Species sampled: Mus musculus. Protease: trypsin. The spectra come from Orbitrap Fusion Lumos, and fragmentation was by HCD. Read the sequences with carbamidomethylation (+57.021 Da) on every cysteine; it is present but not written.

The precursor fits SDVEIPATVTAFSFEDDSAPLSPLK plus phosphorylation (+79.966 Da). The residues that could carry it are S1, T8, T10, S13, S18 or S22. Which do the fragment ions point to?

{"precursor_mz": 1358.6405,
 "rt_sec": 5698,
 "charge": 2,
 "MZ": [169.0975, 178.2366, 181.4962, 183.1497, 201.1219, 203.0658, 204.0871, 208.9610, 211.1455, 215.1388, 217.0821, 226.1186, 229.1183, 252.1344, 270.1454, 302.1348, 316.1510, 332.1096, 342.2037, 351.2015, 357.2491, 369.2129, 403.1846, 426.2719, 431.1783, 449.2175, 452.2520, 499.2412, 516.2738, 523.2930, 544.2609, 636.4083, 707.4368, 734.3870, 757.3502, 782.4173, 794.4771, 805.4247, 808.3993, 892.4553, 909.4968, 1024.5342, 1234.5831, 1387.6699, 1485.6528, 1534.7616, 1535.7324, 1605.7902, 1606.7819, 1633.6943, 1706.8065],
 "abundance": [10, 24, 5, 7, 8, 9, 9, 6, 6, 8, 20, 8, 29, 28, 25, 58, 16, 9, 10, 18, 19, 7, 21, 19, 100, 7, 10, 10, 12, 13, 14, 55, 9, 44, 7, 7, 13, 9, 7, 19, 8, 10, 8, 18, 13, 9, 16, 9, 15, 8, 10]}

There is a fit between y_6+ at 734.3870 and y_7+ at 805.4247 and S22, and none between y_6+ at 734.3870 and y_7+ at 805.4247 and S18. With the modification on S22 there is a fit to y_6+ at 734.3870, y_7+ at 805.4247 and y_8+ at 892.4553; with it on S13 there is not. There is a fit between y_6+ at 734.3870, y_8+ at 892.4553 and y_13+ at 1485.6528 and S22, and none between y_6+ at 734.3870, y_8+ at 892.4553 and y_13+ at 1485.6528 and T10. Modification site S22, peptide SDVEIPATVTAFSFEDDSAPLS[+79.9663]PLK.

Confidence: 0.99
Marked peaks: 357.2491 y_3+, 734.3870 y_6+, 805.4247 y_7+, 892.4553 y_8+, 1485.6528 y_13+, 203.0658 b_2+, 302.1348 b_3+, 431.1783 b_4+, 544.2609 b_5+, 426.2719 y_4-H3PO4+, 636.4083 y_6-H3PO4+, 794.4771 y_8-H3PO4+, 909.4968 y_9-H3PO4+, 1024.5342 y_10-H3PO4+, 1387.6699 y_13-H3PO4+, 1605.7902 y_15-H3PO4+, 403.1846 a_4+, 169.0975 int. PA, 183.1497 int. IP-CO, 201.1219 int. TV, 211.1455 int. IP, 229.1183 int. VE, 252.1344 int. PAT-H2O, 270.1454 int. PAT, 342.2037 int. VEI, 369.2129 int. PATV, 1606.7819 y_15-H3PO4+ iso1